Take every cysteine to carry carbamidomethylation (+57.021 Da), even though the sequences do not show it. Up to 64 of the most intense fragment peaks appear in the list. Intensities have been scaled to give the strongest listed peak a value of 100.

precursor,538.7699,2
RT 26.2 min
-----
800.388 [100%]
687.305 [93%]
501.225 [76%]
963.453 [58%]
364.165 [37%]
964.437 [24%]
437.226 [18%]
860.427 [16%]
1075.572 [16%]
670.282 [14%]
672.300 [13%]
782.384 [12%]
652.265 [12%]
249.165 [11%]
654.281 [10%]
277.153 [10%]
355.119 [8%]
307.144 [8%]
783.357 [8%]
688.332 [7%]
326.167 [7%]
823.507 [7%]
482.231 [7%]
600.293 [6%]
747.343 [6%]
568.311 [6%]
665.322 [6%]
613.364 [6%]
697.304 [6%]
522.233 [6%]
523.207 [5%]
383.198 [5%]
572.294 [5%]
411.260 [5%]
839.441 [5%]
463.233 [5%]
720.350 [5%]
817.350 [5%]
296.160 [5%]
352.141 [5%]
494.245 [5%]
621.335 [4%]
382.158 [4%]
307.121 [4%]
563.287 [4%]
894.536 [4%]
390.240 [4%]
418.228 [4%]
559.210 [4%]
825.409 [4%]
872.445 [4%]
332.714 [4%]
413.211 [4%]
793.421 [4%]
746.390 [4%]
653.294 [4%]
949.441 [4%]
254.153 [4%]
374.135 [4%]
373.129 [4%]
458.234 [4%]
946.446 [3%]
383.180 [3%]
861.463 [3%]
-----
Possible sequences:
  IYLWHGCK - near certain
Molecular formula: C51H73N13O11S
Mass error: -1.9 ppm
Intensity explained: 57%
Bond coverage: 6 of 7
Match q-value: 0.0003
Measured neutral mass: 1075.525 Da
Specificity: one end was not made by the enzyme
Annotation:
ion	m/z
y2	307.144
y3	364.165
y4	501.225
y5	687.305
y6	800.388
y7	963.453
y7++	482.231
b2	277.153
b3	390.240
y5-NH3	670.282
y6-NH3	783.357
HGC internal	355.119
YLW internal	463.233
YLWH internal	600.293

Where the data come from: The sample under study is from Mus musculus. Experimental condition: material: bone marrow myeloma cells; treatment: immunoprecipitation with anti-YBX1 antibody; extract: YBX1 immunoprecipitate, in-gel trypsin digest. Digestion enzyme: trypsin. Instrument used: Q Exactive HF. Fragmentation used: CID.